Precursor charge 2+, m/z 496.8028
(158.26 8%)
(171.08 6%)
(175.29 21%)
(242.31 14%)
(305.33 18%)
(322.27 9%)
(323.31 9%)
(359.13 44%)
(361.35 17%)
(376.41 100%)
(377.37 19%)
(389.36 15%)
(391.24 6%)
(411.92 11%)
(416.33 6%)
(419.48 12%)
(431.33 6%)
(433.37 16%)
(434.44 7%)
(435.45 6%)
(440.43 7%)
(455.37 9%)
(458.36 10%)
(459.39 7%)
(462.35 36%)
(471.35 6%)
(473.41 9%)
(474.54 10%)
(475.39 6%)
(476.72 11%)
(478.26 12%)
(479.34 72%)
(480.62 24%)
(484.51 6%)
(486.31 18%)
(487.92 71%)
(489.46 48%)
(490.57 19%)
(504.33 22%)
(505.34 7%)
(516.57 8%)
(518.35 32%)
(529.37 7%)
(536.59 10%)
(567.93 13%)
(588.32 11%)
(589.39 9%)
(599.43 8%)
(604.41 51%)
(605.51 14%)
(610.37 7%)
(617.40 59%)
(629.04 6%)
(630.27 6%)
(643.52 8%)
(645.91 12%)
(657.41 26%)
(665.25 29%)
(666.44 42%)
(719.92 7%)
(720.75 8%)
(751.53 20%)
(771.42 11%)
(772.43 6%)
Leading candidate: LGAFDLK[TMT6plex]
Reliability: firm
Calculated monoisotopic mass: 991.5905 Da | Share of listed intensity explained: 45% | Bonds covered: 6 of 6 | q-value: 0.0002 | Order taken from the database: none
Peak identities:
  171.08 b2
  242.31 b3
  361.35 a4
  376.41 y1
  377.37 y1 13C
  389.36 b4
  411.92 y5^2
  440.43 y6^2
  471.35 y2-18
  486.31 b5-18
  487.92 precursor-18^2
  489.46 y2
  490.57 y2 13C
  504.33 b5
  505.34 b5 13C
  599.43 b6-18
  604.41 y3
  605.51 y3 13C
  617.40 b6
  751.53 y4

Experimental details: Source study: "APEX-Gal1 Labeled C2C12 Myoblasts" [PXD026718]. Derived from Mus musculus. Sample conditions: strain: C2C12; material: myoblast cells; treatment: APEX-galectin-1 proximity labeling; extract: streptavidin enrichment of biotinylated proteins. enzyme=trypsin. Tandem mass spectra were obtained on Orbitrap Fusion by means of CID fragmentation. Expect fragment mass errors of up to 0.5 m/z.